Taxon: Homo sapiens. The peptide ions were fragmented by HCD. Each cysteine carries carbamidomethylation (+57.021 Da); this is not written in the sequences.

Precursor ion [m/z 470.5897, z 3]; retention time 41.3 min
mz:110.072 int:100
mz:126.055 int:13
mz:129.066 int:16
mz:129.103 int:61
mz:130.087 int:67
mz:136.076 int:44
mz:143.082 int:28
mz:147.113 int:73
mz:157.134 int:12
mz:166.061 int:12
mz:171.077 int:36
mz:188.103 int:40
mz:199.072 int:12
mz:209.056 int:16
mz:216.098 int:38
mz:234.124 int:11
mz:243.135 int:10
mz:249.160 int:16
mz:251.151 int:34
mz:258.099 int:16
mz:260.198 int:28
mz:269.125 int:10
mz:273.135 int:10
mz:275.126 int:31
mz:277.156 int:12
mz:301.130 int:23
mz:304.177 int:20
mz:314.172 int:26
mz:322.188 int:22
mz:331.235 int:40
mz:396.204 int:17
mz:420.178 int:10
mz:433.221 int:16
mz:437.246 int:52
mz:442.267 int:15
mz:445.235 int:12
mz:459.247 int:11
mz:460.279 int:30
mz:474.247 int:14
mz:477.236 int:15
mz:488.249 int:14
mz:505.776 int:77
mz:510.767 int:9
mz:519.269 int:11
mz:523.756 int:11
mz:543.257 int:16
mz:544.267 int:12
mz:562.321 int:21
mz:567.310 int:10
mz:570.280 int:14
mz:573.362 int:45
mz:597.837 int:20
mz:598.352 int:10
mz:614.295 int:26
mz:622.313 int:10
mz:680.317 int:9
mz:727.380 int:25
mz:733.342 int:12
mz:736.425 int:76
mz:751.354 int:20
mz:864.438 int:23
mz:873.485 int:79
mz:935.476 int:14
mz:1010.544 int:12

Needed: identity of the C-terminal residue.
Lysine, K.

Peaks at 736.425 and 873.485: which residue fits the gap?
Difference 137.060, in line with histidine (H) (residue mass 137.059).

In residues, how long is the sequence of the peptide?
12 amino acid residues.

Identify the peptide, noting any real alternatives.
NTAIHHYLEALK
P(correct): 0.99
Lower-ranked matches: none found

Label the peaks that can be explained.
- y1 +K, 147.11
- y2 +L, 260.20
- y3 +A, 331.24
- y4 +E, 460.28
- y5 +L, 573.36
- y6 +Y, 736.43
- y7 +H, 873.49
- y7^2, 437.25
- y8 +H, 1010.54
- y8^2, 505.78
- y9^2 +I, 562.32
- y10^2 +A, 597.84
- b2 +NT, 216.10
- y1-H2O, 129.10
- y1-NH3, 130.09
- y4-H2O, 442.27
- b2-NH3, 199.07
- b3-H2O, 269.13
- b5-H2O, 519.27
- a2, 188.10
- int LE, 243.14
- int YL-CO, 249.16
- int IH, 251.15
- int HY-CO, 273.14
- int HH, 275.13
- int YL, 277.16
- int HY, 301.13
- int LEA, 314.17
- int AIH, 322.19
- int AIHH, 459.25
- int YLEA, 477.24
- int HYLE, 543.26
- immonium H, 110.07
- immonium Y, 136.08